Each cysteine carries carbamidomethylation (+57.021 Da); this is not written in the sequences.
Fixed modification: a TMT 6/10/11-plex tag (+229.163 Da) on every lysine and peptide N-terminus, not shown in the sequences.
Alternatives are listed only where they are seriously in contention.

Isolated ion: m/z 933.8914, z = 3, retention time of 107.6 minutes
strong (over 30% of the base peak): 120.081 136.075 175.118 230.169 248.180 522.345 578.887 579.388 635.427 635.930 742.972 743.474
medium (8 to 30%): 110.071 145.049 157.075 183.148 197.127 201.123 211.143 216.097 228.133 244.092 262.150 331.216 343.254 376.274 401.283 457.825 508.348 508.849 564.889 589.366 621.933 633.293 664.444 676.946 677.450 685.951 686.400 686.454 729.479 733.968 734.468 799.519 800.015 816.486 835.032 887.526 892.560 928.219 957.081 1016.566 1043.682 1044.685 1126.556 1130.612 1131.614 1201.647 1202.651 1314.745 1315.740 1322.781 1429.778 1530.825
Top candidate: TLKLEILTNLANEANISTLLR isolated at M+1 - medium, 70%; alternatively TLKLEILTN[Deamidated]LANEANISTLLR - very low, 20%; alternatively anything else - very low, 10%
Protein: AP-3 complex subunit beta-1 (Ap3b1, Q9Z1T1) | Location: 388-408 | Taxon: Mus musculus | Observed mass: 2798.652 Da (M+1 peak)
Matched peaks (best match):
m/z 230.169: intact tag
m/z 522.345: b5++
m/z 743.474: b9++ 13C
m/z 579.388: b6++ 13C
m/z 578.887: b6++
m/z 635.930: b7++ 13C
m/z 175.118: y1
m/z 742.972: b9++
m/z 635.427: b7++
m/z 1202.651: y11 13C
m/z 686.454: b8++ 13C
m/z 800.015: b10++ 13C
m/z 1201.647: y11
m/z 1131.614: y10 13C
m/z 685.951: b8++
m/z 1130.612: y10
m/z 734.468: b9-H2O++ 13C
m/z 887.526: y8
m/z 677.450: b8-H2O++ 13C
m/z 676.946: b8-H2O++
m/z 589.366: y5
m/z 733.968: b9-H2O++
m/z 331.216: b1
m/z 835.032: b11++
m/z 799.519: b10++
m/z 401.283: y3
m/z 1044.685: b5 13C
m/z 457.825: b4++
m/z 1016.566: y9
m/z 816.486: y7
m/z 1043.682: b5

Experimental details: The sample is from Mus musculus. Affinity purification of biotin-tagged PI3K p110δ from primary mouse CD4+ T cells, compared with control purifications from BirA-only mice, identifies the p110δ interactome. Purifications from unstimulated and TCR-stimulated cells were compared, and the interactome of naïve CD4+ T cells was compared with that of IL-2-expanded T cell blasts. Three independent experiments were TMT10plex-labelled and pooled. Sample conditions: material: CD4+ T cell blasts; extract: streptavidin affinity purification; mixed: p110δ-AviTag vs control pull-down, unstimulated vs TCR-stimulated. Digestion was done with trypsin. Acquisition: HCD on Q Exactive Plus.